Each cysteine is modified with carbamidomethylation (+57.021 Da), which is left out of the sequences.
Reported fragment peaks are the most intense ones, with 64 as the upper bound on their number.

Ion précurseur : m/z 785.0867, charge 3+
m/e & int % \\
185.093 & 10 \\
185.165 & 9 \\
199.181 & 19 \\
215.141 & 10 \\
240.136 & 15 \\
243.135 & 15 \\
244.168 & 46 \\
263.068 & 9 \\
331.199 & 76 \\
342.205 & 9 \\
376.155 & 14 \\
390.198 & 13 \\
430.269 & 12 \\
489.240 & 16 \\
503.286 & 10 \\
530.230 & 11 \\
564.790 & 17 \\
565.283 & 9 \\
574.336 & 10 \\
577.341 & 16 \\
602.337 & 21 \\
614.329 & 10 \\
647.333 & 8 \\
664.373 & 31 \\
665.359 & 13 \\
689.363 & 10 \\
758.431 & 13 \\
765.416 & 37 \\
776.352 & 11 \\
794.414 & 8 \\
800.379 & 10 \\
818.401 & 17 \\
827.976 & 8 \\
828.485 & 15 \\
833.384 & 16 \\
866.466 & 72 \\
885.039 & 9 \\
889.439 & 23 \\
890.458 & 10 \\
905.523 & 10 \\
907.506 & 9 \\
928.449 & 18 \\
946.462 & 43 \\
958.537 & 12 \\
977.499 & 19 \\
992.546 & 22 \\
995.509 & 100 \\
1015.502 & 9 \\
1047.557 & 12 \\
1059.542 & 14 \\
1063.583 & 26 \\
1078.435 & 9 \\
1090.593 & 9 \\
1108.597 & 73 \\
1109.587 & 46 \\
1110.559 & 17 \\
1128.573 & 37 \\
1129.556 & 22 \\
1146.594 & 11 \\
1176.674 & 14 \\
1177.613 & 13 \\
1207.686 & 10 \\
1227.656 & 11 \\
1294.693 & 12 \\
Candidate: LIDM[+15.9949]LSEAGLSVIETTSFVSPK (99%)
Modifications: oxidation on M4; Chemical formula: C104H173N23O36S; Theoretical neutral mass: 2352.2134 Da; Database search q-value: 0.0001; Taxon: Homo sapiens; Measured neutral mass: 2352.238 Da
Annotated peaks: 995.509 (y9), 331.199 (y3), 1108.597 (y10), 866.466 (y8), 244.168 (y2), 946.462 (b9), 1128.573 (b11-H2O), 765.416 (y7), 664.373 (y6), 889.439 (b8), 977.499 (y9-H2O), 199.181 (a2), 928.449 (b9-H2O), 818.401 (b7), 577.341 (y5), 489.240 (b4), 243.135 (int. IE), 1059.542 (b10), 376.155 (int. IDM[+15.9949]), 430.269 (y4), 1294.693 (y12), 1146.594 (b11), 689.363 (b6), 185.093 (int. SP), 215.141 (int. IE-CO), 1090.593 (y10-H2O), 342.205 (b3)

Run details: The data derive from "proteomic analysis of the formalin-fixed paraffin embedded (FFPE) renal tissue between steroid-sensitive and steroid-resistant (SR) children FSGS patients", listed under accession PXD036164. The specimen is from Homo sapiens. The sample: material: kidney biopsy, formalin-fixed paraffin-embedded; clinical group: focal segmental glomerulosclerosis (children). The proteins were cleaved with trypsin. Acquisition details: instrument Q Exactive HF, fragmentation HCD.